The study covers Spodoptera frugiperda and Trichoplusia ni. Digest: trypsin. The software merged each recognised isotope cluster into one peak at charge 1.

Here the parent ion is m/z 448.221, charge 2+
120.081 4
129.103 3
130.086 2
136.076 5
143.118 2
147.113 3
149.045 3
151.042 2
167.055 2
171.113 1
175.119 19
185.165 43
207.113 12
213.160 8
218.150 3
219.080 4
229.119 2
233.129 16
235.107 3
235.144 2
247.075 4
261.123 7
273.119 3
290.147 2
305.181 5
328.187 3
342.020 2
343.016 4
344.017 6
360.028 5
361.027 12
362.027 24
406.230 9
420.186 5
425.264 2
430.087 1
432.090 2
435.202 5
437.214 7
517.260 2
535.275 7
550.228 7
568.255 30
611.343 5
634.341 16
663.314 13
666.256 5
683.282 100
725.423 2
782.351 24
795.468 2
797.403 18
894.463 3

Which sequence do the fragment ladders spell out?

Charge 2+ and m/z 448.221 put the neutral mass of the precursor at 894.427 Da.

y-ion ladder, read starting at the C-terminus, from H2O plus a proton (19.018):
y1 175.119: +156.101 = R
y2 290.147: +115.028 = D
y3 437.214: +147.067 = F
y4 568.255: +131.041 = M
y5 683.282: +115.027 = D
y6 782.351: +99.069 = V
Step from the final y ion to the whole peptide (MH+): 113.08 = L/I

b series, read from the N-terminus, beginning at a proton (1.007):
b2 213.160: +212.153 = a mass that would fit L/I + V
b3 328.187: +115.027 = D

matched_peptide = LVDMFDR; calculated_mass = 894.427 Da. Telling L from I takes more than these masses.

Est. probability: 0.99
Matched peaks: y5 = 683.282, a2 = 185.165, y4 = 568.255, y6 = 782.351, y1 = 175.119, b2 = 213.160, y3 = 437.214, y3-NH3 = 420.186, y5-NH3 = 666.256, int DM = 247.075, imm(F) = 120.081, int DM-CO = 219.080, y2-NH3 = 273.119, b3 = 328.187, y2 = 290.147